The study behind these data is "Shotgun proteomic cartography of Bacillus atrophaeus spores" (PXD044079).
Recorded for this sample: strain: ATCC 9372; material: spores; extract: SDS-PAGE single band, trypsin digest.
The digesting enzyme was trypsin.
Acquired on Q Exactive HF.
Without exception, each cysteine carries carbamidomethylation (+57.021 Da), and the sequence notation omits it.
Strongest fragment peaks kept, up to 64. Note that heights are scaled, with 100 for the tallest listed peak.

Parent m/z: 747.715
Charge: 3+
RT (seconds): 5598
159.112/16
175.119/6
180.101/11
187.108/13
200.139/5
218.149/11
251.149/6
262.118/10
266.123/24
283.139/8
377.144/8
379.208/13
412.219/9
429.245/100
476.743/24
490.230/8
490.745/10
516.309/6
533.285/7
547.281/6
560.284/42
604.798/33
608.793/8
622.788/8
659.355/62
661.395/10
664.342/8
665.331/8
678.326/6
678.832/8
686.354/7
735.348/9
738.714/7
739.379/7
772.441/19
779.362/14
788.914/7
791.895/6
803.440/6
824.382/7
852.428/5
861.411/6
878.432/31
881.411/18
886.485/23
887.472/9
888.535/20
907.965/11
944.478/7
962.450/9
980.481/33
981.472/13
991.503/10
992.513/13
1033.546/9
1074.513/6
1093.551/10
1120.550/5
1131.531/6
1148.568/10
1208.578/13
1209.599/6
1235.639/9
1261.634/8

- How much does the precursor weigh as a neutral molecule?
  2240.123 Da, i.e. (m/z − 1.00728) × 3.

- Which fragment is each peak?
  218.149 is y2 +AK; 429.245 is y4 +PN; 560.284 is y5 +M; 659.355 is y6 +V; 772.441 is y7 +I; 886.485 is y8 +N; 1033.546 is y9 +F; 1148.568 is y10 +D; 266.123 is b3 +AGH; 379.208 is b4 +I; 824.382 is b8; 881.411 is b9 +G; 980.481 is b10 +V; 490.745 is b10 2+; 1093.551 is b11 +L; 547.281 is b11 2+; 1208.578 is b12 +D; 604.798 is b12 2+; 678.326 is b13 2+ +F; 735.348 is b14 2+ +N; 791.895 is b15 2+ +I; 200.139 is y2-H2O; 412.219 is y4-NH3; 1131.531 is y10-NH3; 962.450 is b10-H2O; 251.149 is internal HI; 262.118 is internal FN; 283.139 is internal PNA; 377.144 is internal DFN; 490.230 is internal LDFN; 678.832 is b13 2+ M+1

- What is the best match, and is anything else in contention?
  AGHIKSDDGVLDFNIVMPNAK
Probability: 0.99
Alternatives: n/a

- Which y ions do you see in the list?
  y2, y4, y5, y6, y7, y8, y9 and y10.

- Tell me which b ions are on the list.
  b3, b4, b8, b9, b10, b11, b12, b13, b14 and b15.

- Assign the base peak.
  m/z 429.245 is assigned as y4, that is, the last 4 residues (PNAK), charge 1+.

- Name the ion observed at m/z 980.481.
  m/z 980.481 corresponds to b10, i.e. the first 10 residues (AGHIKSDDGV), charge 1+.